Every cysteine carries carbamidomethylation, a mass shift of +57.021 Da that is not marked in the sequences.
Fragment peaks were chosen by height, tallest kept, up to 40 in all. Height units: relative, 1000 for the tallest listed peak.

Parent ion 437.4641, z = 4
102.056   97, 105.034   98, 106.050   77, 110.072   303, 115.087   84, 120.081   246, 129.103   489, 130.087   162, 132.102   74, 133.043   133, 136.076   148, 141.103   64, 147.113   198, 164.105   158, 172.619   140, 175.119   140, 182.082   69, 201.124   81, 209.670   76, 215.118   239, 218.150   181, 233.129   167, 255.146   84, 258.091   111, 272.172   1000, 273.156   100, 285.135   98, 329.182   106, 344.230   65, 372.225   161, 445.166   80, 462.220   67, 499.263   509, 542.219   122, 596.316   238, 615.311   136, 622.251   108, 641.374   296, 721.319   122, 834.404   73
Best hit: KSGVPCFHIVCDEAK (prob. 0.99)
Theoretical neutral mass: 1745.8229 Da
Explained intensity: 43%
Bond coverage: 8 of 14
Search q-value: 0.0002
Neutral mass: 1745.827 Da
Residues whose order the peaks leave open: K1-G3, P5-H8, D12-E13
Fragment ions: 102.056 imm. E, 110.072 imm. H, 120.081 imm. F, 129.103 y1-H2O, 130.087 y1-NH3, 133.043 imm. C(cam), 147.113 y1, 201.124 y2-NH3, 218.150 y2, 255.146 b3-H2O, 273.156 b3, 329.182 y3-H2O, 344.230 a4, 372.225 b4, 445.166 internal CFH, 462.220 y4, 542.219 internal PCFH, 622.251 y5, 721.319 y6, 834.404 y7

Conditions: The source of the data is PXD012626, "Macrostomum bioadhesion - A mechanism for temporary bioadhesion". The sample material stems from Macrostomum lignano. The sample: strain: DV1; material: tail tissue; extract: deglycosylated. Enzyme: Lys-N. MS2 spectra: HCD, acquired on Q Exactive.